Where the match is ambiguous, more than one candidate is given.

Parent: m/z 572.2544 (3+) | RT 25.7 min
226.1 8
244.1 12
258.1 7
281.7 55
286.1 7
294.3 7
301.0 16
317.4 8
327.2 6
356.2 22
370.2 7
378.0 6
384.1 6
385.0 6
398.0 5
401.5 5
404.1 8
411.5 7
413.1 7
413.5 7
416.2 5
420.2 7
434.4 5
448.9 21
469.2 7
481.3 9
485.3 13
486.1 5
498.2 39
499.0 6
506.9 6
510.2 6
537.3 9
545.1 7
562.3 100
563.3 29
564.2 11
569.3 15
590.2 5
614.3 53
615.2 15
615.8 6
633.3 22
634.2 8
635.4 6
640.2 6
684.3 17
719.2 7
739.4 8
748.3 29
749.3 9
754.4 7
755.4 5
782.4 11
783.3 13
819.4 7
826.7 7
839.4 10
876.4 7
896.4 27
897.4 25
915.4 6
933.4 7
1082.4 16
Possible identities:
1. AFHEEPAGGADAPNGM[Oxidation]K (almost certain, 99%)
Theoretical neutral mass: 1713.7417 Da | Mass error: -0.2 ppm | Bonds covered: 10 of 16 | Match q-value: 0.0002 | Measured neutral mass: 1713.741 Da | Termini: one end was not made by the enzyme
Peak annotations:
y5 562.3
y5++ 281.7
b5 614.3
y7 748.3
y5 isotope 563.3
b9 896.4
y6 633.3
b3 356.2
b9++ 448.9
b11 1082.4
b5 isotope 615.2
b4 485.3
b7 782.4
b8 839.4
y7 isotope 749.3
y6 isotope 634.2
y6++ 317.4
y9 876.4
y8 819.4
b8++ 420.2
y2 294.3
y10 933.4
y10-H2O 915.4
y13++ 615.8

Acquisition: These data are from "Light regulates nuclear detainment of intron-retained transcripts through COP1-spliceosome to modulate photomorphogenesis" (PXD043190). The sample derives from Arabidopsis thaliana. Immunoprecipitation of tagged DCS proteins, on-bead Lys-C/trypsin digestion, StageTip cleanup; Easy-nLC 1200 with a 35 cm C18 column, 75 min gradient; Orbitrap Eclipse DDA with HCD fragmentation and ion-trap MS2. Recorded for this sample: genotype: DCS6 overexpression (YFP tag); treatment: immunoprecipitation bait DCS6 (YFP tag). Proteolysis: trypsin. Spectra were acquired by HCD fragmentation. Fragment masses are of low resolution, good to about 0.5 m/z.